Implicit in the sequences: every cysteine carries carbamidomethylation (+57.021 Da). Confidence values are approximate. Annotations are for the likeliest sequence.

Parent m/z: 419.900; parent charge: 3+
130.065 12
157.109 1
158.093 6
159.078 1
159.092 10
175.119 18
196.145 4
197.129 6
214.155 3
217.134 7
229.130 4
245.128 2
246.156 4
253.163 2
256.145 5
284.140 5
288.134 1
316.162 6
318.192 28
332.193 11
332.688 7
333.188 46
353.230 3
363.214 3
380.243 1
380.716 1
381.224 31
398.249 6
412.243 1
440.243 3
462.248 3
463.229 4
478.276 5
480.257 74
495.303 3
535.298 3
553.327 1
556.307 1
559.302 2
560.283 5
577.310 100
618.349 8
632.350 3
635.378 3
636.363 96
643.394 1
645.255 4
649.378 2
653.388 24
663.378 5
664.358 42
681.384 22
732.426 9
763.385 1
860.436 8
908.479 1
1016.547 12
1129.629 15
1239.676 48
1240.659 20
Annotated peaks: y5 at 577.310, y4 at 480.257, y3 at 333.188, b5-NH3 at 664.358, b3-NH3 at 381.224, a5 at 653.388, b5 at 681.384, y1 at 175.119, y9 at 1129.629, y8 at 1016.547, b5-H2O^2 at 332.193, immonium W at 159.092, y7 at 860.436, PF-CO internal at 217.134, b3 at 398.249, y3-NH3 at 316.162, y1-NH3 at 158.093, b4-NH3 at 478.276, y5-NH3 at 560.283, PW-CO internal at 256.145, PW internal at 284.140, b5-H2O at 663.378, y2-NH3 at 229.130, y4-NH3 at 463.229, y2 at 246.156, b4 at 495.303, a2 at 214.155, RPW internal at 440.243, y4-H2O at 462.248, PF internal at 245.128, y5-H2O at 559.302, b6-H2O^2 at 380.716, y6 at 763.385, b7-NH3 at 908.479, SA internal at 159.078, y1-H2O at 157.109, LRPW internal at 553.327, b3-H2O at 380.243, y9-H2O^2 at 556.307
Proposed peptide: QLRPWPFSAR (very high)
Modifications: none; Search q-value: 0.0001; Precursor neutral mass: 1256.678 Da; Residues the ladder does not order: none

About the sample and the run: Organisms in this study: Spodoptera frugiperda and Trichoplusia ni. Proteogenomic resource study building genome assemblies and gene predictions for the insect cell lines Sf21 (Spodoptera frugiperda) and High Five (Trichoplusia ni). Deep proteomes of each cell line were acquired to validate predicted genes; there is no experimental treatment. Recorded for this sample: strain: High Five; material: cells; extract: tryptic peptides, high pH reversed-phase prefractionated; method: MaxQuant Andromeda peak list, HCD FTMS. Proteolytic enzyme: trypsin. Processing: isotope clusters collapsed and converted to charge 1; other peaks left as measured.